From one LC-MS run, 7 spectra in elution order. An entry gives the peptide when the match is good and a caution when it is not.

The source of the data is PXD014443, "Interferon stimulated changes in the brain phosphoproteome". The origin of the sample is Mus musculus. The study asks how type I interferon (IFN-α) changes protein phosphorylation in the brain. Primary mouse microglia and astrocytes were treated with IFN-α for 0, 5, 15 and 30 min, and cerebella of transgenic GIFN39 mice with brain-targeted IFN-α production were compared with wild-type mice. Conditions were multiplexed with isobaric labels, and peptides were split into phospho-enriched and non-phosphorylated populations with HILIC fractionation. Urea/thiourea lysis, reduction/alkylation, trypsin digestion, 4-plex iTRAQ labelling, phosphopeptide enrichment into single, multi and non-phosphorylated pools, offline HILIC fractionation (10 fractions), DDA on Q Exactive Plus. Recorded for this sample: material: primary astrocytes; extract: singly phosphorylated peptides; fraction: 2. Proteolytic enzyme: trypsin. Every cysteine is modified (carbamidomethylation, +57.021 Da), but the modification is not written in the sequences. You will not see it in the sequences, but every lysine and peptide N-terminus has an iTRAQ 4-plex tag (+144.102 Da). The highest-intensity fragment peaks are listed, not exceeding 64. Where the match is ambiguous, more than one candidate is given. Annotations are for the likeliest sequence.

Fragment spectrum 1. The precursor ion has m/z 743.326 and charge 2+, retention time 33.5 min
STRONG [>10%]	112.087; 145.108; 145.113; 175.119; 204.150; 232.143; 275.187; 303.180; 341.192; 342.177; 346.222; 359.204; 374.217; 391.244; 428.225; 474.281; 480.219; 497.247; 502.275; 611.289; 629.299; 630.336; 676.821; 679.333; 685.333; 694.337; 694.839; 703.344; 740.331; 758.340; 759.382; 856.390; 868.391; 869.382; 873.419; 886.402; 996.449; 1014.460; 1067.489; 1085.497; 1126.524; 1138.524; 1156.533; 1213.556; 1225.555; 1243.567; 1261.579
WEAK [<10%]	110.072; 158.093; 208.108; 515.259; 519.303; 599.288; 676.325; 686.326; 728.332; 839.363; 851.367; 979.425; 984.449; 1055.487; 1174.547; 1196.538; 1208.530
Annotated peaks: [(112.087, "imm. R-NH3"), (145.108, "cleaved tag"), (158.093, "y1-NH3+"), (175.119, "y1+"), (204.150, "a1+"), (232.143, "b1+"), (275.187, "a2+"), (303.180, "b2+"), (341.192, "y3-H2O+"), (342.177, "y3-NH3+"), (346.222, "a3+"), (359.204, "y3+"), (374.217, "b3+"), (428.225, "y4-H3PO4+"), (474.281, "a4+"), (502.275, "b4+"), (515.259, "y5-H3PO4+"), (629.299, "y6-H3PO4+"), (630.336, "b5+"), (694.337, "p-H3PO4++"), (694.839, "p-H3PO4++ iso1"), (758.340, "y7-H3PO4+"), (759.382, "b6+"), (856.390, "b7-NH3+"), (873.419, "b7+"), (886.402, "y8-H3PO4+"), (1014.460, "y9-H3PO4+"), (1085.497, "y10-H3PO4+"), (1126.524, "b10-H3PO4+"), (1156.533, "y11-H3PO4+"), (1213.556, "b11-H3PO4+")]
Proposed peptides:
#1 SAAQQENSS(+79.97)PSR	98%
Calculated monoisotopic mass: 1484.6379 Da
Bonds covered: 9 of 11
Protein match: CDKN2A-interacting protein (Cdkn2aip, Q8BI72)

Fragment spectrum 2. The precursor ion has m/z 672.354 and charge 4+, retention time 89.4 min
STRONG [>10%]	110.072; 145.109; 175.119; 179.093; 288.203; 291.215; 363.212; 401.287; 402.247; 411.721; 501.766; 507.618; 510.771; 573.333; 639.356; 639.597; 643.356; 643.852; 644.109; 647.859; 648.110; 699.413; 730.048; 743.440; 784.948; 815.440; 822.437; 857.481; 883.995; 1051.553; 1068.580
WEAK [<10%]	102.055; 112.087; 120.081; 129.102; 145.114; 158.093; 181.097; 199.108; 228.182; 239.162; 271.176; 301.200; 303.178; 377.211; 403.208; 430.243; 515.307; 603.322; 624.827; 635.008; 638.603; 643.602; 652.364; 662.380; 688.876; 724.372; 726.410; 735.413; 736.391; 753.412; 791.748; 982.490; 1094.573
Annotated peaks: [(102.055, "imm. E"), (110.072, "imm. H"), (112.087, "imm. R-NH3"), (145.109, "cleaved tag"), (158.093, "y1-NH3+"), (175.119, "y1+"), (181.097, "int. PT-H2O"), (199.108, "int. PT"), (271.176, "y2-NH3+"), (288.203, "y2+"), (377.211, "b5++"), (401.287, "y3+"), (402.247, "int. EK"), (411.721, "b6-H3PO4++"), (510.771, "b8-H3PO4++"), (515.307, "b3+"), (573.333, "y5+"), (624.827, "b10-H3PO4++"), (647.859, "p-H3PO4++++"), (648.110, "p-H3PO4++++ iso1"), (662.380, "y11-NH3++"), (699.413, "int. PTVEK"), (724.372, "b17+++"), (726.410, "y7-NH3+"), (735.413, "y12++"), (736.391, "b5-NH3+"), (743.440, "y7+"), (753.412, "b5+"), (784.948, "y13++"), (822.437, "b6-H3PO4+"), (857.481, "y8+"), (883.995, "y15++"), (1051.553, "y10-NH3+"), (1068.580, "y10+"), (1094.573, "b18-H3PO4++")]
Proposed peptides:
#1 VDRTHS(+79.97)PTVEKPNNGLGDIIR	99%
Calculated monoisotopic mass: 2685.3843 Da
Bonds covered: 13 of 20
Protein match: Zinc finger FYVE domain-containing protein 16 (Zfyve16, Q80U44)

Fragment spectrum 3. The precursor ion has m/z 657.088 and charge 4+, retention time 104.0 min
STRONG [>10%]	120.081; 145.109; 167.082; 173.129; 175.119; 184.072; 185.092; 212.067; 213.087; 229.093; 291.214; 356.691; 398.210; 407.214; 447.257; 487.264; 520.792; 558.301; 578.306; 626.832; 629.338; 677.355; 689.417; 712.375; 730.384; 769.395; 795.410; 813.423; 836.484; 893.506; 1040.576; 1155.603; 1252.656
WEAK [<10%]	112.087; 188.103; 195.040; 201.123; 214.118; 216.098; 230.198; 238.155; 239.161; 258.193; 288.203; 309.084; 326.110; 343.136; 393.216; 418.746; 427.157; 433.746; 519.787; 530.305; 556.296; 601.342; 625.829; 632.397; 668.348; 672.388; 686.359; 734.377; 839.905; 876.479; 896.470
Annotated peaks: [(112.087, "imm. R-NH3"), (120.081, "imm. F"), (145.109, "cleaved tag"), (173.129, "int. TV-CO"), (175.119, "y1+"), (185.092, "int. PD-CO"), (188.103, "int. NT-CO"), (201.123, "int. TV"), (213.087, "int. PD"), (214.118, "int. VN"), (216.098, "int. NT"), (229.093, "int. NN"), (230.198, "a1+"), (258.193, "b1+"), (343.136, "int. NNN"), (418.746, "y6++"), (447.257, "y7++"), (487.264, "b4+"), (520.792, "y8++"), (530.305, "a5+"), (558.301, "b5+"), (578.306, "y9++"), (601.342, "a6+"), (626.832, "y10++"), (629.338, "b6+"), (632.397, "y4+"), (668.348, "y11-H2O++"), (672.388, "y5-NH3+"), (677.355, "y11++"), (689.417, "y5+"), (712.375, "b7-H2O+"), (730.384, "b7+"), (734.377, "y12++"), (813.423, "b8-H2O+"), (836.484, "y6+"), (839.905, "y14-NH3++"), (876.479, "y7-NH3+"), (893.506, "y7+"), (1040.576, "y8+"), (1155.603, "y9+"), (1252.656, "y10+")]
Proposed peptides:
#1 IGGDAATTVNNNTPDFGFGGQKR	99%
Calculated monoisotopic mass: 2624.3187 Da
Bonds covered: 15 of 22
Protein match: Far upstream element-binding protein 2 (Khsrp, Q3U0V1)

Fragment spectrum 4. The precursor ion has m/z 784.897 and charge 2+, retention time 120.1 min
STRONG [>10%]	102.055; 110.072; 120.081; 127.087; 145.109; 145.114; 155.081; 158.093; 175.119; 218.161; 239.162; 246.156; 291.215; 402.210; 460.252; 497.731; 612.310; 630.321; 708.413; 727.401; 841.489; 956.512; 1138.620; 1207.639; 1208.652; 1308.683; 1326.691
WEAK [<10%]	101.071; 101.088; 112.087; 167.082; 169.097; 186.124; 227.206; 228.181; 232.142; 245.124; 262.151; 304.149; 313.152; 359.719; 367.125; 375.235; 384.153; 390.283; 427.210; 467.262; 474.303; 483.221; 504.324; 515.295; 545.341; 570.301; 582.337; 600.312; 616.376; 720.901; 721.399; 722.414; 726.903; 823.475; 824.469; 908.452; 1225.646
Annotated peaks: [(112.087, "imm. R-NH3"), (127.087, "int. GP-CO"), (145.109, "cleaved tag"), (155.081, "int. GP"), (158.093, "y1-NH3+"), (169.097, "int. PA"), (175.119, "y1+"), (218.161, "a1+"), (245.124, "y2-NH3+"), (246.156, "b1+"), (262.151, "y2+"), (375.235, "y3+"), (402.210, "b3-H3PO4+"), (474.303, "y4+"), (515.295, "b4-H3PO4+"), (545.341, "y5+"), (616.376, "y6+"), (630.321, "b5-H3PO4+"), (823.475, "y9-H2O+"), (824.469, "y9-NH3+"), (841.489, "y9+"), (956.512, "y10+"), (1138.620, "y12-H3PO4+"), (1225.646, "y13-H3PO4+")]
Proposed peptides:
#1 TSS(+79.97)LDGPAAAVLSR	95%
Calculated monoisotopic mass: 1567.7729 Da
Bonds covered: 9 of 13
Protein match: Rho GTPase-activating protein 22 (Arhgap22, Q8BL80)

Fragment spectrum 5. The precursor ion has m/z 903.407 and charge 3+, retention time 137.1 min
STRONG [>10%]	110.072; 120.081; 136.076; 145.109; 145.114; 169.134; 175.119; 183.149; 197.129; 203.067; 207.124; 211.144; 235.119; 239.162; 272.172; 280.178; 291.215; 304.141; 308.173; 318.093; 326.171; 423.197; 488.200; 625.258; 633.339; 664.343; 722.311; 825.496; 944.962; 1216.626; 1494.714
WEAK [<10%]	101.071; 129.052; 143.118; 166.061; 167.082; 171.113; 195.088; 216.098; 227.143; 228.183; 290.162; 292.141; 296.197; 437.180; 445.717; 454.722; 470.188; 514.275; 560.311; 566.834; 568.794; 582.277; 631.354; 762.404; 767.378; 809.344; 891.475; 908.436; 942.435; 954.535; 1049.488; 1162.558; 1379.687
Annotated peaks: [(101.071, "imm. Q"), (110.072, "imm. H"), (120.081, "imm. F"), (136.076, "imm. Y"), (143.118, "int. GL-CO"), (145.109, "cleaved tag"), (171.113, "int. GL"), (183.149, "int. PL-CO"), (195.088, "int. HG"), (203.067, "y2-H3PO4+"), (207.124, "int. PH-CO"), (211.144, "int. PL"), (235.119, "int. PH"), (280.178, "a1+"), (292.141, "int. PHG"), (308.173, "b1+"), (318.093, "y3-H3PO4+"), (326.171, "int. PLD"), (423.197, "int. HGLD"), (437.180, "int. DSPH"), (488.200, "y5-H3PO4+"), (566.834, "b7++"), (625.258, "y6-H3PO4+"), (631.354, "b8++"), (633.339, "b4+"), (664.343, "int. KEFD"), (722.311, "y7-H3PO4+"), (762.404, "b10++"), (809.344, "y8-H3PO4+"), (825.496, "int. PLDVQK"), (944.962, "b13++")]
Proposed peptides:
#1 YPLDVQKEFDYDSPHGLDS(+79.97)D	99%
Calculated monoisotopic mass: 2707.1934 Da
Bonds covered: 6 of 19
Protein match: Probable RNA polymerase II nuclear localization protein SLC7A6OS (Slc7a6os, Q7TPE5)

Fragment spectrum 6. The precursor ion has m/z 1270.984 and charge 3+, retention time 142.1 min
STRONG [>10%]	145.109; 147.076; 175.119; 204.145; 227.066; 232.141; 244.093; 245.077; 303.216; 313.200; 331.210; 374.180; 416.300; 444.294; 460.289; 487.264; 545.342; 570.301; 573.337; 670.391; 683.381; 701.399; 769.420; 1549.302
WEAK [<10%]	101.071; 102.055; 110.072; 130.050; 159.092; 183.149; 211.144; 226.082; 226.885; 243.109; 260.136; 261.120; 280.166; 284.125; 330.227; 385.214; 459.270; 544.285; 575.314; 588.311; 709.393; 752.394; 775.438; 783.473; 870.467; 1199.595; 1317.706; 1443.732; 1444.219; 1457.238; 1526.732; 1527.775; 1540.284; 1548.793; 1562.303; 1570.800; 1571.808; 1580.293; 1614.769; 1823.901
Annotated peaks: [(102.055, "imm. E"), (145.109, "cleaved tag"), (175.119, "y1+"), (183.149, "int. PL-CO"), (204.145, "a1+"), (211.144, "int. PL"), (226.082, "int. EN-H2O"), (232.141, "b1+"), (244.093, "int. EN"), (284.125, "int. PDA"), (303.216, "a2+"), (313.200, "b2-H2O+"), (331.210, "b2+"), (385.214, "y7++"), (416.300, "a3+"), (444.294, "b3+"), (460.289, "y4+"), (545.342, "a4+"), (573.337, "b4+"), (575.314, "y5+"), (670.391, "b5+"), (752.394, "y7-NH3+"), (769.420, "y7+"), (775.438, "b13++"), (783.473, "b6+"), (870.467, "y8+"), (1199.595, "y11+"), (1526.732, "y14+"), (1570.800, "y30-H3PO4++"), (1823.901, "y17+")]
Proposed peptides:
#1 SVIEPLPVTPTRDVATS(+79.97)PISPTENNTTPPDALTR	65%
#2 SVIEPLPVTPTRDVATSPIS(+79.97)PTENNTTPPDALTR	10%
#3 SVIEPLPVTPTRDVAT(+79.97)SPISPTENNTTPPDALTR	10%
Protein match: Serine/threonine-protein kinase PAK 1 (Pak1, O88643)

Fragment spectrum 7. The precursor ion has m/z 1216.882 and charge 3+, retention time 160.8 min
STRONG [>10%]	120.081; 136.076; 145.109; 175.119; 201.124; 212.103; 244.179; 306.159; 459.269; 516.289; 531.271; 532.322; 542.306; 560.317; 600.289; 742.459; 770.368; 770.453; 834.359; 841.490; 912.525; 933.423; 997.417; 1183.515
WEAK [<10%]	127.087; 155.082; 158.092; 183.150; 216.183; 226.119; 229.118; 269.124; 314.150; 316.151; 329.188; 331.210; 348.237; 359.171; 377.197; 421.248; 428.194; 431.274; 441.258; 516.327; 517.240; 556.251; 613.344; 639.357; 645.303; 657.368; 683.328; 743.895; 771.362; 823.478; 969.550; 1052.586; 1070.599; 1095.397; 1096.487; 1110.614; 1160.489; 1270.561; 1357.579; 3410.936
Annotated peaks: [(120.081, "imm. F"), (127.087, "int. GP-CO"), (136.076, "imm. Y"), (145.109, "cleaved tag"), (155.082, "int. GP"), (158.092, "y1-NH3+"), (175.119, "y1+"), (201.124, "int. SL"), (212.103, "int. PN"), (216.183, "a1+"), (226.119, "int. PGA"), (229.118, "int. DL"), (244.179, "b1+"), (269.124, "int. GPN"), (306.159, "y2+"), (316.151, "int. LSD"), (331.210, "b2+"), (359.171, "int. PNF"), (377.197, "y3+"), (431.274, "a3+"), (441.258, "b3-H2O+"), (459.269, "b3+"), (531.271, "y5+"), (532.322, "a4+"), (542.306, "b4-H2O+"), (560.317, "b4+"), (600.289, "y6-H3PO4+"), (639.357, "b5-H2O+"), (657.368, "b5+"), (742.459, "a6+"), (770.453, "b6+"), (823.478, "b7-H2O+"), (834.359, "y8-H3PO4+"), (841.490, "b7+"), (912.525, "b8+"), (969.550, "b9+"), (997.417, "y9-H3PO4+"), (1052.586, "b10-H2O+"), (1070.599, "b10+"), (1095.397, "y9+"), (1160.489, "y10-H3PO4+")]
Proposed peptides:
#1 VSQTPIAAGTGPNFSLSDLESSSYYSM(+15.99)S(+79.97)PGAMR	98%
Calculated monoisotopic mass: 3647.6283 Da
Bonds covered: 15 of 32
Protein match: Nuclear factor 1 A-type (Nfia, Q02780)